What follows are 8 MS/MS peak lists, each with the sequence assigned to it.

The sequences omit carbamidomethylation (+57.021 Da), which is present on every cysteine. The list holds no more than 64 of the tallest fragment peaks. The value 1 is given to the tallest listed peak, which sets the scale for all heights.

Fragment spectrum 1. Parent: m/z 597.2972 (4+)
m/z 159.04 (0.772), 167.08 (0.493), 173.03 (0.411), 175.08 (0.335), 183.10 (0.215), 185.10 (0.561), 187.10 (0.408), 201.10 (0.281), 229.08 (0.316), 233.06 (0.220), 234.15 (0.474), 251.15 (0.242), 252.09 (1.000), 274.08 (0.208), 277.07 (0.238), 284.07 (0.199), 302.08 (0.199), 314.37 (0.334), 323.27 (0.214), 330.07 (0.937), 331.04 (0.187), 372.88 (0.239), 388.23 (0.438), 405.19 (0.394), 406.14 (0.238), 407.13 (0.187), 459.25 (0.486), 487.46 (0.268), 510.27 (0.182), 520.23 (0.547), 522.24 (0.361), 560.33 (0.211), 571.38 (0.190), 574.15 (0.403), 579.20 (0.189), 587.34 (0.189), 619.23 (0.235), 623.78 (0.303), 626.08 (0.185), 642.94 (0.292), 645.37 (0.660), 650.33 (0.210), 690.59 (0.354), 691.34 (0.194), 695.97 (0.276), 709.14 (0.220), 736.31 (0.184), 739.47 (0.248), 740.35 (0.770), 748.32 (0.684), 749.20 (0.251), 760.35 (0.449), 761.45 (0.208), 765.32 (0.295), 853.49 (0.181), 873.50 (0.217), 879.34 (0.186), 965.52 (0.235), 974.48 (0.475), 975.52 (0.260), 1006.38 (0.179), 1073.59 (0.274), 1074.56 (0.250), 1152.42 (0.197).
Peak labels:
  252.09 y_2 +PK[Label:13C(6)15N(2)]
  388.23 y_3 +K[Label:13C(6)15N(2)]
  459.25 y_4 +A
  645.37 y_5 +W
  323.27 y_5^2
  760.35 y_6 +D
  873.50 y_7 +L
  974.48 y_8 +T
  1073.59 y_9 +V
  690.59 y_12^2 +GNK[Label:13C(6)15N(2)]
  748.32 y_13^2 +D
  201.10 b_2 +EA
  1006.38 b_9
  234.15 y_2-H2O
  739.47 y_13-H2O^2
  183.10 b_2-H2O
  330.07 b_3-H2O
  574.15 b_5-H2O
  173.03 a_2
  159.04 immonium W
  761.45 y_6 iso1
  975.52 y_8 iso1
Suggested sequence: EAM[Oxidation]EDGEIDGNK[Label:13C(6)15N(2)]VTLDWAK[Label:13C(6)15N(2)]PK[Label:13C(6)15N(2)], 99%

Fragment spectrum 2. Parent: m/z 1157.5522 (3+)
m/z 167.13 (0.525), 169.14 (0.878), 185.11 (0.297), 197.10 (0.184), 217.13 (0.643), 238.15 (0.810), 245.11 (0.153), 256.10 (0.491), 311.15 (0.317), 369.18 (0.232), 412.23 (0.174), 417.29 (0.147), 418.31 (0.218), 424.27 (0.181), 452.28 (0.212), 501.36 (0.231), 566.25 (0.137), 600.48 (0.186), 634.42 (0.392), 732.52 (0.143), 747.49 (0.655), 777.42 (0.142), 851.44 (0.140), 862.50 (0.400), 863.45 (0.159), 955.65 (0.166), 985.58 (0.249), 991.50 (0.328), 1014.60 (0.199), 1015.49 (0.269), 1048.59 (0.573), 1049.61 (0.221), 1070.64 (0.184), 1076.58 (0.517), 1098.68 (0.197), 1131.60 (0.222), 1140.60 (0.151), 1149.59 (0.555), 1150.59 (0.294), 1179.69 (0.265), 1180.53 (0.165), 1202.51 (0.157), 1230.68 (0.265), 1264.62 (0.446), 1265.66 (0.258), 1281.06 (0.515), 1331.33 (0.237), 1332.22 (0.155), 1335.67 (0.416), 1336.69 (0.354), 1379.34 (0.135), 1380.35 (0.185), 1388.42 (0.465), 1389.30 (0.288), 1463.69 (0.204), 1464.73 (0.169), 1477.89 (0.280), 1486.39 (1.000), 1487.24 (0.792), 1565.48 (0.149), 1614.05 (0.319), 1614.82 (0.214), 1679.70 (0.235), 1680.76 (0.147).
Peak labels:
  418.31 y_3 +R[Label:13C(6)15N(4)]PK[Label:13C(6)15N(2)]
  634.42 y_5 +SE
  747.49 y_6 +L
  862.50 y_7 +D
  1048.59 y_8 +W
  1149.59 y_9 +T
  1264.62 y_10 +D
  1335.67 y_11 +A
  1463.69 y_12 +Q
  955.65 y_16^2
  1179.69 y_20^2
  1281.06 y_22^2 +TT
  1331.33 y_23^2 +T
  1388.42 y_24^2 +N
  1486.39 y_26^2 +PV
  991.50 y_26^3
  1565.48 y_28^2 +SA
  1614.05 y_29^2 +P
  1076.58 y_29^3
  245.11 b_2 +LM
  1131.60 y_9-H2O
  1379.34 y_24-H2O^2
  412.23 b_4-NH3
  217.13 a_2
  732.52 y_12^2 or y_19^3
  1679.70 y_14 or y_30^2
  863.45 y_7 iso1
  1049.61 y_8 iso1
  1150.59 y_9 iso1
  1265.66 y_10 iso1
  1336.69 y_11 iso1
  1464.73 y_12 iso1
Suggested sequence: LMPSAPVNTTTYVADTESEQADTWDLSER[Label:13C(6)15N(4)]PK[Label:13C(6)15N(2)], 99%

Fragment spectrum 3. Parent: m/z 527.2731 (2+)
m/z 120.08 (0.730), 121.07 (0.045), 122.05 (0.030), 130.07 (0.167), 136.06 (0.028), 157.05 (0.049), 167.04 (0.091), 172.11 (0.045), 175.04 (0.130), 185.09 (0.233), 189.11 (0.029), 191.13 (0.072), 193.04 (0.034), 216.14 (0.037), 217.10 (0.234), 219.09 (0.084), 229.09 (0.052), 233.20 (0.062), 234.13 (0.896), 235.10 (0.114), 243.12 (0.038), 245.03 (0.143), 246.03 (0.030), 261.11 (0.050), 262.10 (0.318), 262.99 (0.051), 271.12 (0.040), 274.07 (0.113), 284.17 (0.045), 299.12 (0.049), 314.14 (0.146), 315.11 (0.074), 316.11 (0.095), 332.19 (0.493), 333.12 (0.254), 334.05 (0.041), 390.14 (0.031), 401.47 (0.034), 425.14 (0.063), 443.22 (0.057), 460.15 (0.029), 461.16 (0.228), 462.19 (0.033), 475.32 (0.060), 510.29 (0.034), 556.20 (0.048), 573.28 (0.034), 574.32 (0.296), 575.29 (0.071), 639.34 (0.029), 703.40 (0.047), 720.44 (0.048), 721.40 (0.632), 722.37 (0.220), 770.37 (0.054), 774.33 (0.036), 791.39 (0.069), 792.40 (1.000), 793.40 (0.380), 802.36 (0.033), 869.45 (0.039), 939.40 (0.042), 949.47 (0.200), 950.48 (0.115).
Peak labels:
  185.09 y_1 +R[Label:13C(6)15N(4)]
  332.19 y_2 +F
  461.16 y_3 +E
  574.32 y_4 +L
  721.40 y_5 +F
  792.40 y_6 +A
  939.40 y_7 +F
  262.10 b_2 +NF
  333.12 b_3 +A
  722.37 b_6 +FLE
  869.45 b_7 +F
  167.04 y_1-H2O
  314.14 y_2-H2O
  443.22 y_3-H2O
  556.20 y_4-H2O
  703.40 y_5-H2O
  774.33 y_6-H2O
  245.03 b_2-NH3
  316.11 b_3-NH3
  234.13 a_2
  120.08 immonium F
  793.40 y_6 iso1
Suggested sequence: NFAFLEFR[Label:13C(6)15N(4)], 99%

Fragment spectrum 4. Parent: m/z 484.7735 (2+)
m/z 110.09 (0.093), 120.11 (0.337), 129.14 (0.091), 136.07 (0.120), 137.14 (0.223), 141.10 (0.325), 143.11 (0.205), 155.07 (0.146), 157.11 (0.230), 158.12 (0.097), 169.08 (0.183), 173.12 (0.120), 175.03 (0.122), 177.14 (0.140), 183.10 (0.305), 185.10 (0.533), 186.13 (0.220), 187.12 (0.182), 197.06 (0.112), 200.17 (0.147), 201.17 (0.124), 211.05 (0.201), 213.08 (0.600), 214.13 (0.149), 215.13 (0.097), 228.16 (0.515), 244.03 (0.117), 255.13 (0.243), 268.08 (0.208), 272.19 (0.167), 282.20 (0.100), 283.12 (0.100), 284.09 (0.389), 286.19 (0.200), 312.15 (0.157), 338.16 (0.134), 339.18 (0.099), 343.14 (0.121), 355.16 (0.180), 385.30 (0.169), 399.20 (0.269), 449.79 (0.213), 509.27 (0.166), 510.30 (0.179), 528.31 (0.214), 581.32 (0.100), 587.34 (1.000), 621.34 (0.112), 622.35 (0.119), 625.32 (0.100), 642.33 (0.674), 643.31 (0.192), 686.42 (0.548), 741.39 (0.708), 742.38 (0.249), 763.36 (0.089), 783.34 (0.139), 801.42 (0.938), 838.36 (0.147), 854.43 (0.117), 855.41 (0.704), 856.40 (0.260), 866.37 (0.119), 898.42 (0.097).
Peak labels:
  185.10 y_1 +R[Label:13C(6)15N(4)]
  286.19 y_2 +T
  399.20 y_3 +I
  528.31 y_4 +E
  642.33 y_5 +N
  741.39 y_6 +V
  855.41 y_7 +N
  228.16 b_2 +IN
  510.30 y_4-H2O
  625.32 y_5-NH3
  838.36 y_7-NH3
  211.05 b_2-NH3
  200.17 a_2
  643.31 y_5 iso1
  742.38 y_6 iso1
  856.40 y_7 iso1
Suggested sequence: INVNEITR[Label:13C(6)15N(4)], 99%

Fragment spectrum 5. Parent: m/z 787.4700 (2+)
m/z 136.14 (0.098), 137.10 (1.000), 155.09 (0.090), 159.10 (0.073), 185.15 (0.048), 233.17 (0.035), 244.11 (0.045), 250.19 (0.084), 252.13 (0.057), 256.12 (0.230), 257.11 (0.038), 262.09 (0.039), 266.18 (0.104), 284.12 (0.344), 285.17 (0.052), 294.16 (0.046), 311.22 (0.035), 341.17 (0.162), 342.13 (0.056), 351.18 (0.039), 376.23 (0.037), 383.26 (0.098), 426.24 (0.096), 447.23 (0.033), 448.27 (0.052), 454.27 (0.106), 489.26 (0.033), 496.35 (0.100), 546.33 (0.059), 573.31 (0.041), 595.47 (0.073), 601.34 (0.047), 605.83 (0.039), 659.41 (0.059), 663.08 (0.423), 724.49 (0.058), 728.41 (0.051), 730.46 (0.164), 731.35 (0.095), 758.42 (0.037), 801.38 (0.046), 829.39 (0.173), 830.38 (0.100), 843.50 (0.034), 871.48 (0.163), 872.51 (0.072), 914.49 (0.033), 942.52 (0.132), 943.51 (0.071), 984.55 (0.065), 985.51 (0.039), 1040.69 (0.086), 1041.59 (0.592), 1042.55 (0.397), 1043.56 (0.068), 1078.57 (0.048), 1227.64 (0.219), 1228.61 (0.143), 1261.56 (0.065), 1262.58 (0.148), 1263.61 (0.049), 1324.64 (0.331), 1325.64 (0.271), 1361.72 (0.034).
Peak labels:
  155.09 y_1 +K[Label:13C(6)15N(2)]
  284.12 y_2 +E
  383.26 y_3 +V
  496.35 y_4 +L
  595.47 y_5 +V
  724.49 y_6 +E
  871.48 y_7 +F
  984.55 y_8 +L
  1041.59 y_9 +G
  1227.64 y_10 +W
  1324.64 y_11 +P
  663.08 y_11^2
  250.19 b_2 +LK[Label:13C(6)15N(2)]
  426.24 b_7^2
  1078.57 b_9 +EV
  137.10 y_1-H2O
  266.18 y_2-H2O
  233.17 b_2-NH3
  573.31 b_5-NH3
  159.10 immonium W
  872.51 y_7 iso1
  985.51 y_8 iso1
  1042.55 y_9 iso1
  1228.61 y_10 iso1
  1325.64 y_11 iso1
Suggested sequence: LK[Label:13C(6)15N(2)]PWGLFEVLVEK[Label:13C(6)15N(2)], 99%

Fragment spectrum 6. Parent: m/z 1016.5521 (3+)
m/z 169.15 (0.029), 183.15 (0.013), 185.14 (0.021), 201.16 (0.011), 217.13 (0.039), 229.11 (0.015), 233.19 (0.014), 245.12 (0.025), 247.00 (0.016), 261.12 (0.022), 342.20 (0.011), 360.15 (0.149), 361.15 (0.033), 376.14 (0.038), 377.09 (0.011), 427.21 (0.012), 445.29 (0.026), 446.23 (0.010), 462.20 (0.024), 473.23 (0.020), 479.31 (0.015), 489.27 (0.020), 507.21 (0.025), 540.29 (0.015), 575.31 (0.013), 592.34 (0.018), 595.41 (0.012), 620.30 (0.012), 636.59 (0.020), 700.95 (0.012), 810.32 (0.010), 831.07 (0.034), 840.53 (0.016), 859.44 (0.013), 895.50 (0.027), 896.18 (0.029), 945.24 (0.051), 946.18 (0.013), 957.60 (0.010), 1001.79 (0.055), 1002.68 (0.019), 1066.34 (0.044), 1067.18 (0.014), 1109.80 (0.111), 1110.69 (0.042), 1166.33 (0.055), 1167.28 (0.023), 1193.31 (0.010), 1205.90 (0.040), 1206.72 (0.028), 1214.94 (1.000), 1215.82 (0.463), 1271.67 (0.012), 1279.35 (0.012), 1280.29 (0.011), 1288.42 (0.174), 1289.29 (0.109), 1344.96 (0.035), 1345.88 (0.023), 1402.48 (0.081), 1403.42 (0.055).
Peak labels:
  185.14 y_1 +R[Label:13C(6)15N(4)]
  831.07 y_14^2
  895.50 y_15^2 +E
  945.24 y_16^2 +V
  1001.79 y_17^2 +L
  1066.34 y_18^2 +E
  1109.80 y_19^2 +S
  1166.33 y_20^2 +L
  1214.94 y_21^2 +P
  1288.42 y_22^2 +F
  1344.96 y_23^2 +L
  1402.48 y_24^2 +D
  245.12 b_2 +LM
  360.15 b_3 +D
  1205.90 y_21-H2O^2
  217.13 a_2
  445.29 a_4
  361.15 b_3 iso1
Suggested sequence: LMDLFPLSELVEFLEANEVPR[Label:13C(6)15N(4)]PVTLR[Label:13C(6)15N(4)], 99%

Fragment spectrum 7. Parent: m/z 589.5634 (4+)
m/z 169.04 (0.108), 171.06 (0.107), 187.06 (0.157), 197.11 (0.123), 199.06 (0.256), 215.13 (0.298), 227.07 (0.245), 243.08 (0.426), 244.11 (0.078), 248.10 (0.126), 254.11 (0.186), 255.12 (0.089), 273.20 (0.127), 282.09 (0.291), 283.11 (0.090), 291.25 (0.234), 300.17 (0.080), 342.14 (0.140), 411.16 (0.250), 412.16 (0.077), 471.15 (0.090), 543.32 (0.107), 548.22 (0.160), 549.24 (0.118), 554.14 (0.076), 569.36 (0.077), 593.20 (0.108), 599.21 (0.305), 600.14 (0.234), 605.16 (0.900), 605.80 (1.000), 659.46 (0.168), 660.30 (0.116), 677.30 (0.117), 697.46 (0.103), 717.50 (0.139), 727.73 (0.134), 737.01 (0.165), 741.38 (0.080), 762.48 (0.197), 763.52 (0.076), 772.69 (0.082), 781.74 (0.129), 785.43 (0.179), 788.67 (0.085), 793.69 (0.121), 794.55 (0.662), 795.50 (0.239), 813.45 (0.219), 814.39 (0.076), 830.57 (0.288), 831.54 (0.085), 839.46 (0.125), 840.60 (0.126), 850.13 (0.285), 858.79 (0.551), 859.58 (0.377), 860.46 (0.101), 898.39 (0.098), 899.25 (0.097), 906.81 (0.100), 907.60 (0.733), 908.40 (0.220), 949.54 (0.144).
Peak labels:
  291.25 y_2 +K[Label:13C(6)15N(2)]K[Label:13C(6)15N(2)]
  677.30 y_5 +QEE
  813.45 y_6 +K[Label:13C(6)15N(2)]
  949.54 y_7 +K[Label:13C(6)15N(2)]
  794.55 y_12^2
  858.79 y_13^2 +E
  907.60 y_14^2 +P
  605.80 y_14^3
  187.06 b_2 +EG
  300.17 b_3 +L
  273.20 y_2-H2O
  169.04 b_2-H2O
  282.09 b_3-H2O
  411.16 b_4-H2O
  412.16 b_4-H2O iso1
  814.39 y_6 iso1
Suggested sequence: EGLELPEDEEEK[Label:13C(6)15N(2)]K[Label:13C(6)15N(2)]K[Label:13C(6)15N(2)]QEEK[Label:13C(6)15N(2)]K[Label:13C(6)15N(2)], 99%

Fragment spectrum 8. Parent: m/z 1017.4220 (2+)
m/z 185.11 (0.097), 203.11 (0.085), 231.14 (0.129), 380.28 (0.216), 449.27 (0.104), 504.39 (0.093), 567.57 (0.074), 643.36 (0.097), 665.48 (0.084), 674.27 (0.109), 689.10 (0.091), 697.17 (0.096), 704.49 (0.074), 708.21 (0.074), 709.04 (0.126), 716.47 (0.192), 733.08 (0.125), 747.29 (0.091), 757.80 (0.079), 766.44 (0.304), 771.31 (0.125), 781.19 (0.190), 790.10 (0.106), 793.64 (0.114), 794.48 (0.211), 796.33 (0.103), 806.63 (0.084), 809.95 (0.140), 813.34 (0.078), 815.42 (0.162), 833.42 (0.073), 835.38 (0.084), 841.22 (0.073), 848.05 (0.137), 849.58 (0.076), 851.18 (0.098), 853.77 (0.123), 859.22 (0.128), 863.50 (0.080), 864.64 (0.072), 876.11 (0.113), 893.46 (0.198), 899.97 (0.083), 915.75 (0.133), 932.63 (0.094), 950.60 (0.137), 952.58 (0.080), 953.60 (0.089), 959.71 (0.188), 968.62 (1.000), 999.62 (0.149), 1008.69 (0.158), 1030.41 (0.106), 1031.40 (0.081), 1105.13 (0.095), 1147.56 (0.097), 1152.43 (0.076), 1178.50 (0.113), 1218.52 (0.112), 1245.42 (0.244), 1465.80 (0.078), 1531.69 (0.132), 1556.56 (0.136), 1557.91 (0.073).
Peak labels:
  380.28 y_3 +PQK[Label:13C(6)15N(2)]
  893.46 y_7
  1030.41 y_8 +H
  1245.42 y_10 +SQ
  815.42 y_14^2
  231.14 b_2 +TE
  449.27 y_4-H3PO4
  708.21 y_6-H3PO4
  932.63 y_8-H3PO4
  1147.56 y_10-H3PO4
  1218.52 y_11-H3PO4
  757.80 y_13-H2O^2
  1531.69 y_14-H3PO4
  766.44 y_14-H3PO4^2
  809.95 y_15-H3PO4^2
  771.31 b_8-H2O
  1556.56 b_15-H3PO4
  203.11 a_2
  968.62 precursor-H3PO4^2
  1008.69 precursor-H2O^2
  1031.40 y_8 iso1
Suggested sequence: TESSPSEASQHSMQS[Phospho]PQK[Label:13C(6)15N(2)], 98%

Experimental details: Species: Homo sapiens. Data were collected on Orbitrap Fusion. Fragments were measured at unit resolution, so match them within 0.5 m/z.